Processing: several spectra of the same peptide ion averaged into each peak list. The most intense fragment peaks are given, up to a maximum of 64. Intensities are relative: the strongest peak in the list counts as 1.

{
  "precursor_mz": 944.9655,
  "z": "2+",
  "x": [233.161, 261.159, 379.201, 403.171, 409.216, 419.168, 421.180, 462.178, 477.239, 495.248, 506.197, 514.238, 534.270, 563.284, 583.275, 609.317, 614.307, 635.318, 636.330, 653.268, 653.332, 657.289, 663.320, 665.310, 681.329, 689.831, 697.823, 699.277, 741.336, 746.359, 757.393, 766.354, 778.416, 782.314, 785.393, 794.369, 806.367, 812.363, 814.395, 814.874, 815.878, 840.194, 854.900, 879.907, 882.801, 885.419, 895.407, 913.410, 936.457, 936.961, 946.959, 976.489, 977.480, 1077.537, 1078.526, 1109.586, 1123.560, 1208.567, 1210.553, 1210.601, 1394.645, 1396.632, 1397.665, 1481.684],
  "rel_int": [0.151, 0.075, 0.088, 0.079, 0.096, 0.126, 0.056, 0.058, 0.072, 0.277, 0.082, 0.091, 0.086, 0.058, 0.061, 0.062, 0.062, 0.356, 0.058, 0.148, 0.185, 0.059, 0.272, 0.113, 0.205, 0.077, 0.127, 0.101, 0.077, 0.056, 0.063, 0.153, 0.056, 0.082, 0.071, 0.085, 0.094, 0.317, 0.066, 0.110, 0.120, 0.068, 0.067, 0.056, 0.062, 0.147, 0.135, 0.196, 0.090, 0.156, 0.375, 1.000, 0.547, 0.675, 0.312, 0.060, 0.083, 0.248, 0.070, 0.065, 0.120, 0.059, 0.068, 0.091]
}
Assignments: 976.489: y(8), 1077.537: y(9), 977.480: y(8)+i, 635.318: y(5), 812.363: b(6), 1078.526: y(9)+i, 495.248: b(4), 663.320: b(5)-H2O, 1208.567: y(10), 681.329: b(5), 913.410: b(7), 653.332: a(5), 766.354: y(6), 233.161: a(2), 885.419: a(7), 895.407: b(7)-H2O, 697.823: y(11)²⁺, 419.168: internal WMT, 1394.645: y(11), 814.874: y(13)²⁺, 806.367: y(13)-NH3²⁺, 1481.684: y(12), 379.201: y(3), 794.369: b(6)-H2O, 1123.560: b(9), 506.197: internal SWMT, 403.171: internal FSW-H2O, 741.336: y(12)²⁺, 261.159: b(2), 477.239: b(4)-H2O, 636.330: y(5)+i, 879.907: y(14)-NH3²⁺, 421.180: internal FSW
Plausible peptides:
  IFFSWMTPLMQQGFR, 0.99
Modified residues: none
Molecular formula: C90H129N21O20S2
Bond coverage: 9 of 14
Residues the ladder does not order: I1-F2, P8-L9, G13-R15

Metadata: Material from Zea mays was analysed. Ions fragmented via CID.